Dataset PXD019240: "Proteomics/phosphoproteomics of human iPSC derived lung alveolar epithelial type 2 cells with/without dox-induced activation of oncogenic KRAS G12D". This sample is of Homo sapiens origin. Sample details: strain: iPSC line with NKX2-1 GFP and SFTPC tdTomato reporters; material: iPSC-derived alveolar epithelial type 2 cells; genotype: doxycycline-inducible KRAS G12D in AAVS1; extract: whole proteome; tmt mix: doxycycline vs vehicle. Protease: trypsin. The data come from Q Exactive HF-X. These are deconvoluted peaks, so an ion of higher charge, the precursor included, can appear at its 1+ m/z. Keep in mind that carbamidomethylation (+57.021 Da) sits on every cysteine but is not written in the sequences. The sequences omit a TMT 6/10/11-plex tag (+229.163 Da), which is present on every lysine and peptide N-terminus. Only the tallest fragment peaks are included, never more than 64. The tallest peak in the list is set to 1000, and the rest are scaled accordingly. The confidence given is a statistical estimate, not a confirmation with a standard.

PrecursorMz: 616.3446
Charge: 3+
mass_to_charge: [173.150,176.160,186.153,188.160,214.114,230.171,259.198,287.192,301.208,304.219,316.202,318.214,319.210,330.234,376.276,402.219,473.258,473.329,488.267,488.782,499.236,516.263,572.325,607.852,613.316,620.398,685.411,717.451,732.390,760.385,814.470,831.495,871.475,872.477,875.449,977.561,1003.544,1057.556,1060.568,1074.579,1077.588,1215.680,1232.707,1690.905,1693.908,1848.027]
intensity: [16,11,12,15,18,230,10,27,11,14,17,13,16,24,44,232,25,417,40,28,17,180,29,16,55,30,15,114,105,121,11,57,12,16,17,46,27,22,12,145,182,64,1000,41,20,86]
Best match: NEVIADINCKGR, probable, 90%
Modifications: only the fixed ones
Formula: C72[13C]8H137N21[15N]2O24S
Theoretical neutral mass: 1846.0137 Da
Matched intensity: 9%
Protein: Oxysterol-binding protein-related protein 1 (OSBPL1A, Q9BXW6)
Residues: 31-42
Organism: Homo sapiens
Measured neutral mass: 1846.012 Da
Peak annotations:
intact tag: 230.17
b2: 473.26
y6 2+: 488.78
b3: 572.33
b4: 685.41
b6: 871.48